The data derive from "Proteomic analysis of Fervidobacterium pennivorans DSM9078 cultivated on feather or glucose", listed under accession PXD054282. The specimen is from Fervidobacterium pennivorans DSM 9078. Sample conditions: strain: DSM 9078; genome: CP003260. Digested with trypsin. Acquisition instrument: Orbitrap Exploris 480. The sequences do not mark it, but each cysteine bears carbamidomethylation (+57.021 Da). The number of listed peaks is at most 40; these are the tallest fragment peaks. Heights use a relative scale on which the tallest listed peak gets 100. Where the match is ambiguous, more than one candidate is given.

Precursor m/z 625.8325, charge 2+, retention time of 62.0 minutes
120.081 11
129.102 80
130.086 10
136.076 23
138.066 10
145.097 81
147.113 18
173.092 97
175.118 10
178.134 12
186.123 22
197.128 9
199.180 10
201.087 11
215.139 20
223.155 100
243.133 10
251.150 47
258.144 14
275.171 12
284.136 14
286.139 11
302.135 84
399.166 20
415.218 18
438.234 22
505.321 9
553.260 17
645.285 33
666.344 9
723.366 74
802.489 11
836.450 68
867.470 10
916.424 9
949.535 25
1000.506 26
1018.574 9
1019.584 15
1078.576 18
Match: TAEILGLDYQK [99%]
Modified residues: none
Calculated monoisotopic mass: 1249.6554 Da
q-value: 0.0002
Protein match: Acetate kinase (ackA, H9UAT5)
Protein positions: 190-200
Neutral mass: 1249.650 Da
Fragment ions: y1-H2O 129.102, y1-NH3 130.086, Imm-Y 136.076, a2 145.097, y1 147.113, b2 173.092, AE internal 201.087, EI-CO internal 215.139, EI internal 243.133, y2-NH3 258.144, y2 275.171, GLD internal 286.139, b3 302.135, b4 415.218, y3 438.234, y4 553.260, y5 666.344, y6 723.366, y7 836.450, y8 949.535, y9 1078.576